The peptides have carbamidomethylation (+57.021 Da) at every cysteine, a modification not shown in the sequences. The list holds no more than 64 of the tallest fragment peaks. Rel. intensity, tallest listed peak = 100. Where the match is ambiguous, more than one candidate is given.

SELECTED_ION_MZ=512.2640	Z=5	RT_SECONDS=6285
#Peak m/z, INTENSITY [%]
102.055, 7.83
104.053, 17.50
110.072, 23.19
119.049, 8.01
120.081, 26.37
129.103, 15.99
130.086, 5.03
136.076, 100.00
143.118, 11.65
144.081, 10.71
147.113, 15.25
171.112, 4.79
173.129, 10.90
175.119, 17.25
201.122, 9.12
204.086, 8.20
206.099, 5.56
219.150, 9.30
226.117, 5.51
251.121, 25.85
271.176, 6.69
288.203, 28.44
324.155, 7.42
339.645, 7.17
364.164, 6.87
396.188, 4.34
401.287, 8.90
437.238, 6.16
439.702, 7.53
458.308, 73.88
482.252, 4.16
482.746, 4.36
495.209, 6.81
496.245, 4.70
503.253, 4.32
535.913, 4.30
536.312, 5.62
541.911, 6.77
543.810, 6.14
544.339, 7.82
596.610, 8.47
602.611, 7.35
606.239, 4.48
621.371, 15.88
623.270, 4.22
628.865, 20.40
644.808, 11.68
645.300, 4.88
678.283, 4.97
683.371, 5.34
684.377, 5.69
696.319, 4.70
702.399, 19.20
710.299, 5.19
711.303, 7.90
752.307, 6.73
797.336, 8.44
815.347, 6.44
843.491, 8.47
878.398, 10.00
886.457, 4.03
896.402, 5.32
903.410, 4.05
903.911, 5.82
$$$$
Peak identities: y1 +R (175.119), y2 +L (288.203), y3 +L (401.287), y4 +G (458.308), y5 +Y (621.371), y9++ (536.312), b8 (896.402), b15+++ (541.911), y2-NH3 (271.176), b6-H2O (678.283), b6-H2O++ (339.645), b7-H2O++ (396.188), b8-H2O (878.398), b8-H2O++ (439.702), b9-H2O++ (496.245), b17-H2O++ (903.410), b17-NH3++ (903.911), a1 (102.055), internal GL-CO (143.118), internal GL (171.112), internal LS-CO (173.129), internal LS (201.122), imm H (110.072), imm Y (136.076)
Sequence: EGKEHDLSISSDSTHVTLYGLLR
Assignment confidence: 0.90
Modifications: none; Elemental formula: C110H177N31O39; Calculated monoisotopic mass: 2556.2820 Da; Precursor error: +0.6 ppm; Share of listed intensity explained: 52%; Backbone bonds with an ion: 8 of 22; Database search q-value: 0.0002

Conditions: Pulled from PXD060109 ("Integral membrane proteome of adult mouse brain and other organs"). Origin (species): Mus musculus. Recorded for this sample: genotype: wild type; material: forebrain; extract: integral membrane fraction (carbonate-extracted); time: adult. The protein sample was treated with trypsin for digestion.